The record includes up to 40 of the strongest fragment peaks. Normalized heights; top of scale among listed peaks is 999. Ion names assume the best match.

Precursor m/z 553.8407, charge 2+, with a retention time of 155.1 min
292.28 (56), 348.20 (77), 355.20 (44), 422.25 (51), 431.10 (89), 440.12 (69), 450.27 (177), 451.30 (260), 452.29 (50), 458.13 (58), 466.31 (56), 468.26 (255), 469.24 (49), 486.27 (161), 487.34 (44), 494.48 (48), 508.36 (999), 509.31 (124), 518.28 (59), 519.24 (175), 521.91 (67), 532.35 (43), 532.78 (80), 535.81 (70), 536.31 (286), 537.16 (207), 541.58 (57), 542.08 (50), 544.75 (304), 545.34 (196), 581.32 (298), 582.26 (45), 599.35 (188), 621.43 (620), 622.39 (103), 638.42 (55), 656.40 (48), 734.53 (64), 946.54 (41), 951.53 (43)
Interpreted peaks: y1 +K[TMTpro] at 451.30 | y2 +G at 508.36 | y3 +I at 621.43 | y4 +I at 734.53 | b5 at 486.27 | b6 +I at 599.35 | b7 +G at 656.40 | b4-H2O at 355.20 | b5-H2O at 468.26 | b6-H2O at 581.32 | b7-H2O at 638.42 | precursor-H2O++ at 544.75 | y1 isotope at 452.29 | b5-H2O isotope at 469.24 | b5 isotope at 487.34 | y2 isotope at 509.31 | b6-H2O isotope at 582.26 | y3 isotope at 622.39
Putative IDs:
1. EVGSIIGK[TMTpro] | near certain, 99%
Share of listed intensity explained: 64% | Bond coverage: 4 of 7 | Stretches of unproven order: E1-S4

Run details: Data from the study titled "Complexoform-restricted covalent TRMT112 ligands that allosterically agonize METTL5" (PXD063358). The sample was obtained from Homo sapiens. Experimental condition: strain: Ramos; material: cells; extract: streptavidin enrichment of probe-labelled proteins (protein-directed ABPP); method: TMT multiplex, MS3, Orbitrap; multiplexed conditions: DMSO or competitors FWG-1A, FWG-1B, FWG-2A, FWG-2B (50 µM, 3 h) followed by alkyne probes FWG-3A, FWG-3B, FWG-4A, FWG-4B (10 µM, 1 h); fraction: 02. The protease used was trypsin. The method of fragmentation was CID. Fragment m/z values are accurate only to about 0.5.